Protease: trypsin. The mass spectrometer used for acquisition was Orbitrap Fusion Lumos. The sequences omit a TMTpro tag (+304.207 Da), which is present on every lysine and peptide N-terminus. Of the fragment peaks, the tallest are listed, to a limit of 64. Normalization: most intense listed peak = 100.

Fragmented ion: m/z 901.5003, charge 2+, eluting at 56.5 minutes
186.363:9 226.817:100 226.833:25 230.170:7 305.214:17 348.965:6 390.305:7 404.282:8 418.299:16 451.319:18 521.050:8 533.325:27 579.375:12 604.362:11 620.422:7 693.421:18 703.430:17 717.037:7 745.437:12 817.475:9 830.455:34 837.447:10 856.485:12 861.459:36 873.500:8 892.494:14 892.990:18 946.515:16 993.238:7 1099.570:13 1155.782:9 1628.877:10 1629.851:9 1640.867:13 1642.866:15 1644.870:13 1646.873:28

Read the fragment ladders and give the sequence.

The precursor m/z of 901.5003 at charge 2+ translates to a neutral mass of 1800.986 Da.

With water plus a proton (19.018) as the starting point, the y ladder from the C-terminus reads:
y1 451.319: +432.301 = K(+304.21)
y2 579.375: +128.056 = Q
y3 693.421: +114.046 = N
y4 856.485: +163.064 = Y
y6 1099.570: +243.085 = a gap (could be D + Q, or E + N, or G + W, in either order)
Subtracting the last y ion from MH+: 702.42 = residues left unassigned

Starting from a proton (1.007), the b series reads from the N-terminus:
b1 418.299: +417.292 = L/I with the terminal +304.21
b2 533.325: +115.026 = D
b3 604.362: +71.037 = A
b4 703.430: +99.068 = V
b5 817.475: +114.045 = N
b6 946.515: +129.040 = E

The spectrum matches IDAVNEYNQK, whose calculated mass is 1800.987 Da. The ladders do not distinguish L from I.

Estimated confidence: 99%
Ion assignments: 305.214 whole tag, 390.305 a1, 418.299 b1, 451.319 y1, 533.325 b2, 579.375 y2, 604.362 b3, 693.421 y3, 703.430 b4, 817.475 b5, 856.485 y4, 892.494 precursor-18(2+), 892.990 precursor-17(2+), 946.515 b6, 1099.570 y6